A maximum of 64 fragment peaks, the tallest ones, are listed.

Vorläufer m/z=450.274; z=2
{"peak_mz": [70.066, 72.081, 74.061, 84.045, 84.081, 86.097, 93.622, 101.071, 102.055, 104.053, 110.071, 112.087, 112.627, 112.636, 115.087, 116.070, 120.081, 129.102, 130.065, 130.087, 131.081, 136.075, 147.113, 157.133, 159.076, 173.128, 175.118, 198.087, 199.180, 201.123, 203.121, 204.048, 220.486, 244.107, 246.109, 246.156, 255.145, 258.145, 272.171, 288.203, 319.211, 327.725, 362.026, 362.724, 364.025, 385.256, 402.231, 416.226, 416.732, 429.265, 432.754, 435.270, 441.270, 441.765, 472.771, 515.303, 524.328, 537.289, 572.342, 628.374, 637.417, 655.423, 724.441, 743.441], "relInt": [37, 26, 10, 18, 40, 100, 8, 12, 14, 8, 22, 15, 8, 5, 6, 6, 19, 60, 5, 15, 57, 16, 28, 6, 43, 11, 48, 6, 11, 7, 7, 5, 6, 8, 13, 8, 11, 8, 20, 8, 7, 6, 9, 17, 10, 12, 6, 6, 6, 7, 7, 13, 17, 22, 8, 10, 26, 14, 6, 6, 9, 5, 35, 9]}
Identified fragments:
y1	175.118
y2	272.171
y3	385.256
y5++	327.725
b2	159.076
b3	246.109
b6	628.374
y2-NH3	255.145
y4-NH3	524.328
y5-NH3	637.417
y5-NH3++	319.211
y6-NH3	724.441
y6-NH3++	362.724
a2	131.081
p-H2O++	441.270
p-NH3++	441.765
int SI-CO	173.128
int SI	201.123
imm. P	70.066
imm. L/I	86.097
imm. R-NH3	112.087
Proposed sequence: SASIRIPR
ID confidence: good, 95%
Mods: none | Molecular formula: C38H70N14O11 | Matched intensity: 50% | Organism: Homo sapiens | Measured neutral mass: 898.533 Da

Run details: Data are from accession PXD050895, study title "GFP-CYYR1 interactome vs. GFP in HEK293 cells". Species of origin: Homo sapiens. Recorded for this sample: strain: HEK293; material: cell lysate; extract: GFP-Trap affinity pull-down. For digestion, trypsin was used. The instrument was Q Exactive HF-X, and the fragmentation method was HCD.